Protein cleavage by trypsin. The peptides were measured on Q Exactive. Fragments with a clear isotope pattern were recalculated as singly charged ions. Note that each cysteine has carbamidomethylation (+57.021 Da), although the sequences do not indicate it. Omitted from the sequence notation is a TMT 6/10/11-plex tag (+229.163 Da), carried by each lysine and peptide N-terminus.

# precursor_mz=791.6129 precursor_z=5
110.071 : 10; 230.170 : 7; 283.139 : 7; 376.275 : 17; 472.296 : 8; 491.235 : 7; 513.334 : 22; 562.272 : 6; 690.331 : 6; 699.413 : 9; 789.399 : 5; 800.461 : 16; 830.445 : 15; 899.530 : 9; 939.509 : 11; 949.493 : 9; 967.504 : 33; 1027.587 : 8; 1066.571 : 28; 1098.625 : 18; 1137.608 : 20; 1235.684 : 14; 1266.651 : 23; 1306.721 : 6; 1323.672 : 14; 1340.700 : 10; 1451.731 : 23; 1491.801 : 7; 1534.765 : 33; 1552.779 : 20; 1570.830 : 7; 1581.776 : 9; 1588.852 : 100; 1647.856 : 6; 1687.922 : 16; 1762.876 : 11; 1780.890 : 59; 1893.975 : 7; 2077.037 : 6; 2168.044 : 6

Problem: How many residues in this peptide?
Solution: Number of residues: 32.

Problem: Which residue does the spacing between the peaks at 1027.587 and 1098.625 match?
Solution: The difference is 71.038, which corresponds to alanine (A), residue mass 71.037.

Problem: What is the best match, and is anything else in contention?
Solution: IEPSSSHVAEGQTLDLNCVVPGQAHAQVTWHK (confident)

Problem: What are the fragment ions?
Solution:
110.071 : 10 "imm H"; 230.170 : 7 "whole tag"; 283.139 : 7 "internal-PGQ"; 376.275 : 17 "y(1)"; 472.296 : 8 "b(2)"; 491.235 : 7 "internal-PGQAH"; 513.334 : 22 "y(2)"; 562.272 : 6 "internal-PGQAHA"; 690.331 : 6 "unknown"; 699.413 : 9 "y(3)"; 789.399 : 5 "unknown"; 800.461 : 16 "y(4)"; 830.445 : 15 "b(6)"; 899.530 : 9 "y(5)"; 939.509 : 11 "a(7)"; 949.493 : 9 "b(7)-H2O"; 967.504 : 33 "b(7)"; 1027.587 : 8 "y(6)"; 1066.571 : 28 "b(8)"; 1098.625 : 18 "y(7)"; 1137.608 : 20 "b(9)"; 1235.684 : 14 "y(8)"; 1266.651 : 23 "b(10)"; 1306.721 : 6 "y(9)"; 1323.672 : 14 "b(11)"; 1340.700 : 10 "unknown"; 1451.731 : 23 "b(12)"; 1491.801 : 7 "y(11)"; 1534.765 : 33 "b(13)-H2O"; 1552.779 : 20 "b(13)"; 1570.830 : 7 "y(12)-H2O"; 1581.776 : 9 "unknown"; 1588.852 : 100 "y(12)"; 1647.856 : 6 "b(14)-H2O"; 1687.922 : 16 "y(13)"; 1762.876 : 11 "b(15)-H2O"; 1780.890 : 59 "b(15)"; 1893.975 : 7 "b(16)"; 2077.037 : 6 "unknown"; 2168.044 : 6 "b(18)"